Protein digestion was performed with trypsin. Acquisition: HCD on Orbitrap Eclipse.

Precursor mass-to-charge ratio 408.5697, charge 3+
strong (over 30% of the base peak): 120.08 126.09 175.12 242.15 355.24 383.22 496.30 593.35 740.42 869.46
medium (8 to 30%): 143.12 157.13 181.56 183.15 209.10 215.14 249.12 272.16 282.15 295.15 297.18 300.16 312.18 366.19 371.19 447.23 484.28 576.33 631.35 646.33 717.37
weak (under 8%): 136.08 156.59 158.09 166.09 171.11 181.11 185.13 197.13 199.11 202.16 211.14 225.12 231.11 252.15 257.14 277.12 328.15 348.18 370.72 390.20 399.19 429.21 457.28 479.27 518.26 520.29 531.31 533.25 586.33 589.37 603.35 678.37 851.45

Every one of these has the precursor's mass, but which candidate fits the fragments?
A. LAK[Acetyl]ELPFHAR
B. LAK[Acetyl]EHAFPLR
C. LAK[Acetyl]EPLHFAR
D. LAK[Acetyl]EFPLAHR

Option D, LAK[Acetyl]EFPLAHR. b and y ions matched to peaks: 9 for A, 9 for B, 8 for C and 15 for D.

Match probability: 98%
Annotated peaks: [(383.22, "y3"), (593.35, "y5"), (126.09, "K(ac)-17 immonium"), (175.12, "y1"), (496.30, "y4"), (120.08, "F immonium"), (740.42, "y6"), (869.46, "y7"), (355.24, "b3"), (242.15, "int. AK[Acetyl]"), (300.16, "int. K[Acetyl]E"), (371.19, "int. AK[Acetyl]E"), (312.18, "y2"), (297.18, "y5^2"), (484.28, "b4"), (157.13, "a2"), (272.16, "int. K[Acetyl]E-28"), (447.23, "int. K[Acetyl]EF"), (295.15, "y2-17"), (631.35, "b5"), (209.10, "int. AH"), (366.19, "y3-17"), (183.15, "int. PL-28"), (282.15, "int. K[Acetyl]E-18"), (249.12, "int. EF-28"), (143.12, "K(ac) immonium"), (576.33, "y5-17"), (185.13, "b2"), (158.09, "y1-17"), (518.26, "int. AK[Acetyl]EF"), (603.35, "a5"), (851.45, "y7-18"), (429.21, "int. K[Acetyl]EF-18"), (479.27, "y4-17"), (211.14, "int. PL"), (277.12, "int. EF"), (181.11, "int. AH-28"), (370.72, "y6^2"), (520.29, "y8^2"), (156.59, "y2^2")]